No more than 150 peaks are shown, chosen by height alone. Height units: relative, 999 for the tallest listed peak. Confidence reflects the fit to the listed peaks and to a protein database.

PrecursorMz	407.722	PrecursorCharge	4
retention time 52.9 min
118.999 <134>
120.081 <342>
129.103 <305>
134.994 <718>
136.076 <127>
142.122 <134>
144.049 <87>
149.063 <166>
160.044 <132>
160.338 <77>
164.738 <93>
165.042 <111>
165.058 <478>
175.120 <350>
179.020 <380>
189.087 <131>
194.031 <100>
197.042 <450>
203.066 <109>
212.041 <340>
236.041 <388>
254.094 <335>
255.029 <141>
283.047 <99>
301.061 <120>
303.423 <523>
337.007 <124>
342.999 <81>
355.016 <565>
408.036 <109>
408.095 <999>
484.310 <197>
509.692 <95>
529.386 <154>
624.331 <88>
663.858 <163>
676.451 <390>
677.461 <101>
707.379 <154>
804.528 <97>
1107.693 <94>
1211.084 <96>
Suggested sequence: ITSDEDYKFLIKR
ID confidence: 99%
Modified residues: none
Elemental formula: C74H118N18O23
From protein: [histone H3]-lysine(36) N-trimethyltransferase (Dvir\GJ13235, B4LGJ8)
Residues: 1940-1952
Ions assigned: 676.451 = y5, 175.120 = y1, 120.081 = imm F, 484.310 = y7 2+, 663.858 = y10 2+, 707.379 = y11 2+, 529.386 = y4, 136.076 = imm Y, 677.461 = y5 isotope

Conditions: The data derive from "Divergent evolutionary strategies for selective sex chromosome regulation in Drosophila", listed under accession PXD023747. Organism: Drosophila virilis. Conditions of this sample: treatment: FLAG pull-down of MSL2vir-FLAG; extract: anti-FLAG affinity purification, on-bead tryptic digest. Cleaved with trypsin. Spectra were recorded on Q Exactive HF using HCD fragmentation.